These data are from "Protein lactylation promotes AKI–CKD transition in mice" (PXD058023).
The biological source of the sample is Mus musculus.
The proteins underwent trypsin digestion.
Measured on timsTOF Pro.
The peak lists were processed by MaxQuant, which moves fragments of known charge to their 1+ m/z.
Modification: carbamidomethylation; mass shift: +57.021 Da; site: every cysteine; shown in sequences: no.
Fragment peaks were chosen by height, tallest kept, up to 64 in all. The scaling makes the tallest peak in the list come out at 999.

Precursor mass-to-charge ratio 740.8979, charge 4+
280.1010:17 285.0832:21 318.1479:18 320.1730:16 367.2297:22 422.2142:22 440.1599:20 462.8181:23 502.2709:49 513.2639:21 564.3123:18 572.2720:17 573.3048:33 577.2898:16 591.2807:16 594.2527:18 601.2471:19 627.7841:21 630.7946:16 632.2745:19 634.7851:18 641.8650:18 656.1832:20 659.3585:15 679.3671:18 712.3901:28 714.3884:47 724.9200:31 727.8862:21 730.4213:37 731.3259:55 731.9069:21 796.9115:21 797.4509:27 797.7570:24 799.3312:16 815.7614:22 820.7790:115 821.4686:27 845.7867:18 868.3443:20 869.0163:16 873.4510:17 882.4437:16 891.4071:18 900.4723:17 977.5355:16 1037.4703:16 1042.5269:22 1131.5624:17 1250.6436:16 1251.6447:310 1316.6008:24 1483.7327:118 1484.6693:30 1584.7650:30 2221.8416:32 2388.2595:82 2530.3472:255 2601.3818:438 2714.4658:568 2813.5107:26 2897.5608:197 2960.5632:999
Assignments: y9^2 = 564.3123; y21 = 2388.2595; y23 = 2530.3472; y24 = 2601.3818; y25 = 2714.4658; y25^4 = 679.3671; y26 = 2813.5107; b5 = 502.2709; b6 = 573.3048; b25^3 = 900.4723; b17-NH3^2 = 873.4510; parent = 2960.5632
Peptide call: M[+15.9949]VLAAAGGVEHQQLLDLAQK[+86.0368]HLSSVSR
Confidence: speculative, 35%
Precursor neutral mass: 2959.562 Da